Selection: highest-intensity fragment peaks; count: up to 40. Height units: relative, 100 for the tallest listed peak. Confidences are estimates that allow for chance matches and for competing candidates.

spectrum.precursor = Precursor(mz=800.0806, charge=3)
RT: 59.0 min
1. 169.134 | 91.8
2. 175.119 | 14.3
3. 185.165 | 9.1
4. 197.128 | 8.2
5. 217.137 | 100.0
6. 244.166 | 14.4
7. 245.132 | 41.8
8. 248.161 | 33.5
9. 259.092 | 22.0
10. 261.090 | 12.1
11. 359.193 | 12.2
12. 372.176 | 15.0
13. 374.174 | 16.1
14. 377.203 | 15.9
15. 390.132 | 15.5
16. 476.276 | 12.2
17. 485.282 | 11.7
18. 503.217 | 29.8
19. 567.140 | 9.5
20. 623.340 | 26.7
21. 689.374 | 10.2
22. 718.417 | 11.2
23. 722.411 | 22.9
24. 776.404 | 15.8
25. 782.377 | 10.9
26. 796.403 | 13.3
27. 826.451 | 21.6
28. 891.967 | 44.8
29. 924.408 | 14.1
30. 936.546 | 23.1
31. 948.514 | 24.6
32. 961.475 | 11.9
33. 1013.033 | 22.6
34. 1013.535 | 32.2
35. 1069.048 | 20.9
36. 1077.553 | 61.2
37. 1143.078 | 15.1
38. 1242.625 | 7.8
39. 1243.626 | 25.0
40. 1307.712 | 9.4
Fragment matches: 217.14 a2 | 245.13 b2 | 248.16 y2 | 259.09 int. EE | 261.09 int. ME | 359.19 y3-18 | 372.18 int. EEI | 374.17 b3 | 377.20 y3 | 390.13 int. MEE | 476.28 y4 | 503.22 b4 | 623.34 y5 | 718.42 y12^2 | 722.41 y6 | 782.38 b13^2 | 826.45 y14^2 | 891.97 y15^2 | 936.55 y8 | 948.51 y16^2 | 1013.03 y17^2 | 1013.54 y17^2 isotope | 1069.05 y18-17^2 | 1077.55 y18^2 | 1143.08 y19^2 | 1307.71 y11
Call: LMEEIMSEKENKTIVFVETK 0.99
PTMs: none; Elemental formula: C105H176N24O35S2; Calculated mass: 2397.2171 Da; Intensity explained: 72%; Bond coverage: 15 of 19; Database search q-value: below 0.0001; Organism: Mus musculus; Order not shown by the fragments: S7-E8, E10-K12, T19-K20

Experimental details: Species of origin: Mus musculus. Sample conditions: material: nuclear extract; extract: GFP-trap immunoprecipitate. Protein digestion was performed with trypsin. Mass spectrometer: Q Exactive HF-X. Fragmentation method: HCD.